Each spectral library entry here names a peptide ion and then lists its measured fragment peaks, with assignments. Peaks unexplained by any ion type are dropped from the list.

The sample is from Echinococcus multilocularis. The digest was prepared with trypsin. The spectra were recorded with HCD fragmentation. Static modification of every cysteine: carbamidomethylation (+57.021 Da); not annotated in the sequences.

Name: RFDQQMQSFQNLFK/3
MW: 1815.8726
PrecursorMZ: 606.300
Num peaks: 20
129.102 56 y1-H2O
130.086 27 y1-NH3
147.113 42 y1
265.130 13 b4-H2O 2+
274.135 21 b4 2+
294.181 22 y2
304.176 12 b2
419.204 63 b3
521.308 18 y4
547.261 53 b4
647.327 35 a5
649.374 12 y5
658.298 13 b5-NH3
675.320 100 b5
778.369 24 a6
796.431 17 y6
806.357 25 b6
883.474 37 y7
994.491 15 y8-NH3
1011.523 12 y8
Match confidence: very strong, 99%

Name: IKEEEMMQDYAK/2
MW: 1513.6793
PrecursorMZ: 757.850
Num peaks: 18
129.102 100 y1-H2O
130.087 7 y1-NH3
136.076 11 immonium Y
147.113 13 y1
218.150 7 y2
242.186 7 b2
371.230 6 b3
375.135 3 internal MQD
381.214 9 y3
388.135 3 internal EEE
496.240 7 y4
624.301 5 y5
701.304 9 y11 2+
755.340 7 y6
886.379 6 y7
1015.419 6 y8
1255.497 4 y10-H2O
1273.506 17 y10
Match confidence: very strong, 99%

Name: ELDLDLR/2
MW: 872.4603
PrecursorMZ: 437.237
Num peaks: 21
84.045 13 immonium E-H2O
86.097 100 immonium L/I
88.040 8 immonium D
102.055 8 a1
112.087 2 immonium R-NH3
158.092 6 y1-NH3
175.119 27 y1
201.123 23 internal LD-CO
215.139 30 a2
225.123 15 b2-H2O
229.118 9 internal LD
243.133 2 b2
271.176 5 y2-NH3
288.203 84 y2
340.149 5 b3-H2O
344.146 4 internal DLD
386.204 2 y3-NH3
403.230 28 y3
516.315 11 y4
613.334 2 y5-H2O
631.341 24 y5
Match confidence: very strong, 99%

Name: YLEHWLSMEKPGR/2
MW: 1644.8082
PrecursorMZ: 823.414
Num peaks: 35
136.076 23 immonium Y
173.128 12 internal LS-CO
175.119 21 y1
183.113 13 internal LS-H2O
201.123 11 internal LS
239.115 8 internal EH-CO
249.099 16 internal EH-H2O
249.160 32 a2
267.108 34 internal EH
277.155 17 b2
296.150 14 internal HW-CO
312.167 7 y3-NH3
324.146 25 internal HW
329.193 48 y3
380.194 10 internal LEH
453.187 14 internal EHW
457.288 38 y4
515.260 23 a4
543.256 30 b4
552.285 10 y9 2+
586.330 11 y5
620.816 40 y10 2+
676.330 7 y11-H2O 2+
685.334 23 y11 2+
701.340 23 a5
717.372 16 y6
729.337 26 b5
741.882 7 y12 2+
804.403 76 y7
814.408 13 precursor-H2O 2+
842.421 12 b6
917.487 100 y8
1103.566 91 y9
1240.625 17 y10
1369.660 9 y11
Match confidence: very strong, 99%

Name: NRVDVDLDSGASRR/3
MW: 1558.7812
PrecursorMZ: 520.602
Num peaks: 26
112.087 12 immonium R-NH3
145.060 6 internal SG
158.092 8 y1-NH3
175.119 35 y1
216.098 4 internal SGA
254.124 16 b2-NH3
271.151 6 b2
317.175 100 y6 2+
401.225 5 y3-NH3
431.230 34 y8 2+
468.219 5 b4-NH3
472.264 5 y4-NH3
485.246 27 b4
514.928 5 precursor-NH3 3+
529.281 11 y5-NH3
538.275 7 y10 2+
538.780 7 y10 2+ isotope
584.318 10 b5
595.789 10 y11 2+
616.312 14 y6-NH3
645.328 5 y12 2+
682.316 7 b6-NH3
699.342 65 b6
731.345 13 y7-NH3
812.428 5 b7
927.453 31 b8
Match confidence: very strong, 99%